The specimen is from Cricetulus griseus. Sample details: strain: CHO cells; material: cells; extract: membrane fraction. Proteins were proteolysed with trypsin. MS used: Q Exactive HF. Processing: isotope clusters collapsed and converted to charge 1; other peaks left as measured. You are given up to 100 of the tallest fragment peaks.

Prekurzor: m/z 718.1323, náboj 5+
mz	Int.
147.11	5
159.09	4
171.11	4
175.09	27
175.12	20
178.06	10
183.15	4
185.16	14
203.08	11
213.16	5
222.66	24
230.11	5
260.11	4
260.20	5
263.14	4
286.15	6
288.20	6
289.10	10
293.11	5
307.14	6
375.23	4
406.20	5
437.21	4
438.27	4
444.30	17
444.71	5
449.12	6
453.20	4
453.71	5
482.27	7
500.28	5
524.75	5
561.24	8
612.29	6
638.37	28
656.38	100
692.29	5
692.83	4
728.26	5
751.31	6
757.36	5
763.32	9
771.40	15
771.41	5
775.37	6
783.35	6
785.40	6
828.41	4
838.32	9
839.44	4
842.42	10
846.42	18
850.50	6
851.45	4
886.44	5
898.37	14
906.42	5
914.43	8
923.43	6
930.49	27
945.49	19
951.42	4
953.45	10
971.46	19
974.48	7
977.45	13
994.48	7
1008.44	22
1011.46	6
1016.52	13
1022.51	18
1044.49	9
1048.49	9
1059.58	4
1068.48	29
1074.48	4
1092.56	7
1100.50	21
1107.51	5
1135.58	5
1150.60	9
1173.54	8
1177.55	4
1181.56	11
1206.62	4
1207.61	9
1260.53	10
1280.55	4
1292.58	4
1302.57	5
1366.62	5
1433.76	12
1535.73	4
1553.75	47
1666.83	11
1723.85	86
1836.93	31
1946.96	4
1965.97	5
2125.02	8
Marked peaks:
  171.11 int. LG
  175.09 a2
  175.12 y1
  203.08 b2
  222.66 y3^2+
  260.11 b3
  289.10 int. C[Carbamidomethyl]Q
  444.30 y3
  449.12 int. C[Carbamidomethyl]C[Carbamidomethyl]Q
  482.27 int. PDLR
  638.37 y5-H2O
  656.38 y5
  763.32 b7
  771.41 y6
  886.44 y7
  974.48 y17-NH3^2+
  1008.44 b18-H2O^2+
  1044.49 b10
  1173.54 b11
  1302.57 b12
  1366.62 y11-NH3
  1535.73 y13-H2O
  1553.75 y13
  1666.83 y14
  1723.85 y15
  1836.93 y16
  1946.96 y17-H2O
  2125.02 y18
ID: AMGESMRPLAEEC[Carbamidomethyl]C[Carbamidomethyl]QLGLGLC[Carbamidomethyl]SHIDDPDLRR
Assignment confidence: near certain
Calculated mass: 3585.6255 Da; Error: -0.1 ppm; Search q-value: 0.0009